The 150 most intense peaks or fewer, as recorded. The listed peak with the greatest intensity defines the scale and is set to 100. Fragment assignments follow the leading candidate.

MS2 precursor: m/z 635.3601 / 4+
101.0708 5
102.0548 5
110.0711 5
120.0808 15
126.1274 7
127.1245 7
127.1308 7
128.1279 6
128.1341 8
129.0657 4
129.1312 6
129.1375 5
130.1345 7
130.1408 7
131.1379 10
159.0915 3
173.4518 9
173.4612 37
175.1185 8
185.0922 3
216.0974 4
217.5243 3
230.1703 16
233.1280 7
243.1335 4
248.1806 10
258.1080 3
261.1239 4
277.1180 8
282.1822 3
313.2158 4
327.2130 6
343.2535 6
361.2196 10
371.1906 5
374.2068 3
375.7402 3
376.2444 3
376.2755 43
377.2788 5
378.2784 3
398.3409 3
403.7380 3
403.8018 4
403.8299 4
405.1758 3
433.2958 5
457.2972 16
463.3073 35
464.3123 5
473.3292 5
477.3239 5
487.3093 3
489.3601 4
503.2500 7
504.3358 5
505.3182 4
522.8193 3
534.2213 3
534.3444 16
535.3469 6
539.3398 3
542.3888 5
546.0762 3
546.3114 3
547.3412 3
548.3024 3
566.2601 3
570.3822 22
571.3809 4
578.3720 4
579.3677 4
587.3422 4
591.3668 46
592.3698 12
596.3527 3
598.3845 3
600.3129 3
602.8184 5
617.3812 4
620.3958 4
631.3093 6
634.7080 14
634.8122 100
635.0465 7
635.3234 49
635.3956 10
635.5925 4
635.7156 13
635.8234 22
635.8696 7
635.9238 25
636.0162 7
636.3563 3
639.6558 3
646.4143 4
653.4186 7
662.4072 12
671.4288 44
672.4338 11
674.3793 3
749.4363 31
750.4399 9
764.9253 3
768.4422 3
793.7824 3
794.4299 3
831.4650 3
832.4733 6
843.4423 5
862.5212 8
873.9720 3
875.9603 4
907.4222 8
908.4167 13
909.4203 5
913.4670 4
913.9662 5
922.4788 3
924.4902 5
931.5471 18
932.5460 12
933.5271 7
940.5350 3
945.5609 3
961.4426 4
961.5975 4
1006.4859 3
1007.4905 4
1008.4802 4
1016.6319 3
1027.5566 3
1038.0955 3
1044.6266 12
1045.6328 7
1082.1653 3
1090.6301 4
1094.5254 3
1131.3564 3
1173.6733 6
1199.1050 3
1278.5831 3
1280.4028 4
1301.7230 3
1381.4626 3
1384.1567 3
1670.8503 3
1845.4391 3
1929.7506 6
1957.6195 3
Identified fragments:
376.2755	y1
463.3073	y2
534.3444	y3
591.3668	y4
662.4072	y5
749.4363	y6
862.5212	y7
1090.6301	y9
343.2535	b1
457.2972	b2
570.3822	b3
671.4288	b4
931.5471	b6
1044.6266	b7
1173.6733	b8
1301.7230	b9
674.3793	y11-H2O(2+)
653.4186	b4-H2O
542.3888	a3
1016.6319	a7
129.0657	internal AG
216.0974	internal SAG
233.1280	internal PY-CO
243.1335	internal LE
258.1080	internal EQ
261.1239	internal PY
277.1180	internal FE
371.1906	internal LEQ
374.2068	internal PYL
405.1758	internal EQF
503.2500	internal PYLE
534.2213	internal EQFE
631.3093	internal PYLEQ
101.0708	Imm-Q
102.0548	Imm-E
120.0808	Imm-F
230.1703	tag ion
126.1274	reporter
127.1245	reporter
127.1308	reporter
128.1279	reporter
128.1341	reporter
129.1312	reporter
129.1375	reporter
130.1345	reporter
130.1408	reporter
131.1379	reporter
377.2788	y1 13C
464.3123	y2 13C
535.3469	y3 13C
571.3809	b3 13C
592.3698	y4 13C
672.4338	b4 13C
750.4399	y6 13C
932.5460	b6 13C
1045.6328	b7 13C
Interpretation: (tmt)-LNLTPYLEQFEVISAGASK(tmt) [high, 99%]
Formula: C111[13C]8H190N24[15N]2O34; Calculated monoisotopic mass: 2537.4147 Da; Mass error: -1.3 ppm; Intensity explained: 48%; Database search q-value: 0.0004; Measured neutral mass: 2537.411 Da; Residues the ladder does not order: P5-Y6, E11-V12

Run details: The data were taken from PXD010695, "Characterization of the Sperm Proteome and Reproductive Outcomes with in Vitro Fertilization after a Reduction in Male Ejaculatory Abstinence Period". Sample from Homo sapiens. Recorded for this sample: material: sperm from semen; clinical group: normal. The peptides result from digestion with trypsin. The peptide ions were fragmented by HCD; the mass spectrometer was Orbitrap Fusion.